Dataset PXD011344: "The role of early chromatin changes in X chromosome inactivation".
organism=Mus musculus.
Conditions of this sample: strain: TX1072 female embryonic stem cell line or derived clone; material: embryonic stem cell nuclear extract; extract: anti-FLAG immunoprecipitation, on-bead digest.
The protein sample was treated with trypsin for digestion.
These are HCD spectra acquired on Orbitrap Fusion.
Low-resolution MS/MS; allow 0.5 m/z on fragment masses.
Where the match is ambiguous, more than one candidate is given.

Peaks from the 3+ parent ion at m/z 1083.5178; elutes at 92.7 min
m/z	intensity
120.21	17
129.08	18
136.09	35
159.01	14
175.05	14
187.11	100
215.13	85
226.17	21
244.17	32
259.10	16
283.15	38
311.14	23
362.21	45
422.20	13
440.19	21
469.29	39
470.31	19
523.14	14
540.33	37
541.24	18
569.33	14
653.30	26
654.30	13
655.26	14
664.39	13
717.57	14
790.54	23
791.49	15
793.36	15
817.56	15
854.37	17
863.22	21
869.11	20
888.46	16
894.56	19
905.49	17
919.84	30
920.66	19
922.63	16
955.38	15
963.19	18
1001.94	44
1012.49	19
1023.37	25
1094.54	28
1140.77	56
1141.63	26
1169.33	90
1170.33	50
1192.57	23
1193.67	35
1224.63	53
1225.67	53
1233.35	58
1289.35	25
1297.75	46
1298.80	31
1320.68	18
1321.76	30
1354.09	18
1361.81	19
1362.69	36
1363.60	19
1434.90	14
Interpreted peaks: F immonium = 120.21, y1-H2O = 129.08, Y immonium = 136.09, a2 = 187.11, b2 = 215.13, y2-H2O = 226.17, y2 = 244.17, b3 = 362.21, y4 = 469.29, y5 = 540.33, y6 = 653.30, y13 2+ = 717.57, y7 = 790.54, y7 M+1 = 791.49, b13-H2O 2+ = 817.56, y15 2+ = 863.22, y8-NH3 = 888.46, y8 = 905.49, y16 2+ = 919.84, b15-H2O 2+ = 955.38, y17 2+ = 1001.94, y19 2+ = 1140.77, y20 2+ = 1169.33, y11 = 1192.57, y21 2+ = 1233.35, y22 2+ = 1297.75, y12 = 1320.68, y24-H2O 2+ = 1434.90
Call: TIFYEEQGDYYNQYIQACLDHLAPKPK picked at isotope +1
Probability correct: 45%
Competing matches: TIFYEEQGDYYNQYIQ(deam)ACLDHLAPKPK (confidence 20%); TIFYEEQGDYYN(deam)QYIQACLDHLAPKPK (confidence 10%); TIFYEEQGDYYNQ(deam)YIQACLDHLAPKPK (confidence 5%)
Precursor neutral mass: 3247.532 Da (M+1 peak)